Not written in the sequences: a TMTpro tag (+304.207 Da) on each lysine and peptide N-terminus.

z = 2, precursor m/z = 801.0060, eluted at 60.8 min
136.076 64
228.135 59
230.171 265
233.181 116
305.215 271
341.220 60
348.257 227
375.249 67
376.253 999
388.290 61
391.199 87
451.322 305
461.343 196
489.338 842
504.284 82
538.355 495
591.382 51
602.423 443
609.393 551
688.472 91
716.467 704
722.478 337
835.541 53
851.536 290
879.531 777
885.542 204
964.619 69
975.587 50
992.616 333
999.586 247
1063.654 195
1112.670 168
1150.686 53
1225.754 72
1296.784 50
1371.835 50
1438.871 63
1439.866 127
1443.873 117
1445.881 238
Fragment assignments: 451.322 (y1 +K) | 538.355 (y2 +S) | 609.393 (y3 +A) | 722.478 (y4 +I) | 885.542 (y5 +Y) | 999.586 (y6 +N) | 1112.670 (y7 +L) | 1225.754 (y8 +I) | 376.253 (b1 +A) | 489.338 (b2 +I) | 602.423 (b3 +L) | 716.467 (b4 +N) | 879.531 (b5 +Y) | 992.616 (b6 +I) | 1063.654 (b7 +A) | 1150.686 (b8 +S) | 591.382 (y3-18) | 975.587 (b6-17) | 348.257 (a1) | 461.343 (a2) | 688.472 (a4) | 851.536 (a5) | 964.619 (a6) | 228.135 (internal LN) | 341.220 (internal ILN) | 391.199 (internal LNY) | 504.284 (internal ILNY) | 136.076 (imm Y) | 305.215 (cleaved tag)
Peptide call: AILNYIASK, probability 0.99
Mods: only the fixed ones
Chemical formula: C62[13C]14H127N13[15N]4O19
Theoretical neutral mass: 1599.9845 Da
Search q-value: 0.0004
Protein's organism: Mus musculus

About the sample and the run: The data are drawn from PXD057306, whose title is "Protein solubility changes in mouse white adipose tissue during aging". Organism of origin: Mus musculus. Sample details: run type: fraction series; material: white adipose tissue; fraction: basic pH reverse phase fraction 12. Protein cleavage by trypsin. Tandem mass spectra were obtained on Q Exactive HF by means of HCD fragmentation.